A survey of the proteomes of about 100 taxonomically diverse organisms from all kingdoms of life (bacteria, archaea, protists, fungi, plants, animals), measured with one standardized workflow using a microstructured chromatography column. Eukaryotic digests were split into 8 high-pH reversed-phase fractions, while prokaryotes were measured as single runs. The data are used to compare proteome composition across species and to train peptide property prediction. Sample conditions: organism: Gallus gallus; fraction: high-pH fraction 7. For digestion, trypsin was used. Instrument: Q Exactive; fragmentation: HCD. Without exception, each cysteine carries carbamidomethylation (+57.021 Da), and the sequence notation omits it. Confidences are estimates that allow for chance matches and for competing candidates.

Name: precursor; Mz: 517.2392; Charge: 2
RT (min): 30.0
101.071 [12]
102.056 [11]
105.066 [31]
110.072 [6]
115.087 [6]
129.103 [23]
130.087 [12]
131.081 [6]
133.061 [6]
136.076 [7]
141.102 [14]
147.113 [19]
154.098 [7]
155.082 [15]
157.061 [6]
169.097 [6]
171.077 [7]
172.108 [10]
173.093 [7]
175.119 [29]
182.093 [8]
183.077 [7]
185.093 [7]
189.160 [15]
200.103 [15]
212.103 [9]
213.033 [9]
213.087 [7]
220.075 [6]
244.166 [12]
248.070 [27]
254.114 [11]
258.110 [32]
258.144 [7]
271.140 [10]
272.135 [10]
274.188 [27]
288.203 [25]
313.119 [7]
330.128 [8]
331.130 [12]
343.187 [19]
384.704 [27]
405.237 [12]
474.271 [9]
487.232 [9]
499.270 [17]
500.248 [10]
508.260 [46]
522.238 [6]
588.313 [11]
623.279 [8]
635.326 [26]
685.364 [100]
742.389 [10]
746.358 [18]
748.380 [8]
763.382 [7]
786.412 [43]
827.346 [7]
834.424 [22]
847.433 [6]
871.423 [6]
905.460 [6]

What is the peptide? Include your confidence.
{"SCTPNAEVR": "99%"}

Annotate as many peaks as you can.
102.056 -> immonium E, 175.119 -> y1, 220.075 -> a2, 248.070 -> b2, 274.188 -> y2, 343.187 -> y6^2, 384.704 -> y7-H2O^2, 474.271 -> y4, 588.313 -> y5, 685.364 -> y6, 786.412 -> y7

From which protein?
Inactive histone-lysine N-methyltransferase 2E (KMT2E, Q8IZD2, Homo sapiens), residues 410 to 418; number of other genes with the same peptide: 57.

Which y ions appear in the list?
y1, y2, y4, y5, y6 and y7.